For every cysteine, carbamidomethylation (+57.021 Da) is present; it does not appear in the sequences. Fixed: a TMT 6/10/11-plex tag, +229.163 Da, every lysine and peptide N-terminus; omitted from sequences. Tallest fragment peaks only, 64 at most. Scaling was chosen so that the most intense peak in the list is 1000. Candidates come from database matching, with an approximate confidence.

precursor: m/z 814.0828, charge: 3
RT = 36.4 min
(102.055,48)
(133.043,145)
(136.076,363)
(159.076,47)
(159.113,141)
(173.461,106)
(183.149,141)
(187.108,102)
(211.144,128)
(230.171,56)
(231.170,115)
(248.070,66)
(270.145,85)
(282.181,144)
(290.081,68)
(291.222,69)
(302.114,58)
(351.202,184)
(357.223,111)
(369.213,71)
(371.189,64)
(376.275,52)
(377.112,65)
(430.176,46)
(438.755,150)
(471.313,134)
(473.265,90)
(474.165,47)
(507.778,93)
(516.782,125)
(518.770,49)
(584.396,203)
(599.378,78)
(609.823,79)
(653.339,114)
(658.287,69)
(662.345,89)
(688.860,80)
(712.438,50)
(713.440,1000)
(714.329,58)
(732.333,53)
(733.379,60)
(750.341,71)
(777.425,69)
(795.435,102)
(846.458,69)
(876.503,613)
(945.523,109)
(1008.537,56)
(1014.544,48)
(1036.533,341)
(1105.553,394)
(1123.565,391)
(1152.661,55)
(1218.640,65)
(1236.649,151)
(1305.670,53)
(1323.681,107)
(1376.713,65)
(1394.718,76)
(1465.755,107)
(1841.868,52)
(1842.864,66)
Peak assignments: 231.170 y2 +VL, 599.378 y6, 471.313 b2 +LQ, 584.396 b3 +L, 713.440 b4 +E, 876.503 b5 +Y, 1036.533 b6 +C, 1123.565 b7 +S, 1236.649 b8 +L, 1323.681 b9 +S, 1394.718 b10 +A, 1465.755 b11 +A, 1841.868 b14 +SCE, 1105.553 b7-H2O, 1218.640 b8-H2O, 1305.670 b9-H2O, 1376.713 b10-H2O, 1008.537 a6, 159.076 internal SA, 159.113 internal SV-CO, 183.149 internal PL-CO, 187.108 internal SV, 211.144 internal PL, 248.070 internal CS, 282.181 internal PLA, 290.081 internal CE, 369.213 internal PLAS, 377.112 internal SCE, 474.165 internal SCEP, 102.055 imm. E, 133.043 imm. C(cam), 136.076 imm. Y, 230.171 cleaved tag, 1842.864 b14 13C
Peptide candidates: {"LQLEYCSLSAASCEPLASVL": "99%"}
PTMs: only the fixed ones
Formula: C103[13C]4H175N24[15N]O35S2
Mass error: +1.5 ppm
Share of listed intensity explained: 70%
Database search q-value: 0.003
Protein: Ribonuclease inhibitor (RNH1, P13489)
Peptide ends: one end was not made by the enzyme

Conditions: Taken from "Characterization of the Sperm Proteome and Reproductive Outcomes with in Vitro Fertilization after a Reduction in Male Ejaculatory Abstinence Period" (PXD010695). This one is from Homo sapiens. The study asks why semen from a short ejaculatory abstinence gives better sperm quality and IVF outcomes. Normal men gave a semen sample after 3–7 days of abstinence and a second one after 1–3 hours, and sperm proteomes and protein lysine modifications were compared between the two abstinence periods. Sample conditions: material: sperm from semen; clinical group: normal. For digestion, trypsin was used. The instrument in this experiment was Orbitrap Fusion; ions were fragmented by HCD.